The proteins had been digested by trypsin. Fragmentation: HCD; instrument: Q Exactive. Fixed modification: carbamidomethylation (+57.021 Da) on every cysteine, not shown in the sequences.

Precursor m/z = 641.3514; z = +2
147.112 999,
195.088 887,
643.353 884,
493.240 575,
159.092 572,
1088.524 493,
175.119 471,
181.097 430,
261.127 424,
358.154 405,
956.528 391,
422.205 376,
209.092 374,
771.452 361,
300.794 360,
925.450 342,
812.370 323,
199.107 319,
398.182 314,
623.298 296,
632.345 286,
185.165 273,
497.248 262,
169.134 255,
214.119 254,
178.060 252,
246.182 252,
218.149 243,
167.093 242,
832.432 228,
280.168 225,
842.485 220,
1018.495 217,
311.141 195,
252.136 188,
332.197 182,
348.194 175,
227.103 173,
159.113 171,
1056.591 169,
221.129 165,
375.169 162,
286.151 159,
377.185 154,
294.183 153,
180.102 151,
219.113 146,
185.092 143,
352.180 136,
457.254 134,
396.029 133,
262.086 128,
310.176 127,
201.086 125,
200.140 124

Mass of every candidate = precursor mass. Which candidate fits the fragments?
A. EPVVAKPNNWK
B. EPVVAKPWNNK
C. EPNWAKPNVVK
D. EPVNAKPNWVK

It is D, EPVNAKPNWVK.

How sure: 99%
Fragment matches: y1 at 147.112 | y2 at 246.182 | y5 at 643.353 | y6 at 771.452 | y7 at 842.485 | y8 at 956.528 | b2 at 227.103 | b2-H2O at 209.092 | b4-H2O at 422.205 | b5-H2O at 493.240 | b8-H2O at 832.432 | a2 at 199.107 | p-H2O(2+) at 632.345 | int. PNW at 398.182 | int. PNWV at 497.248 | W immonium at 159.092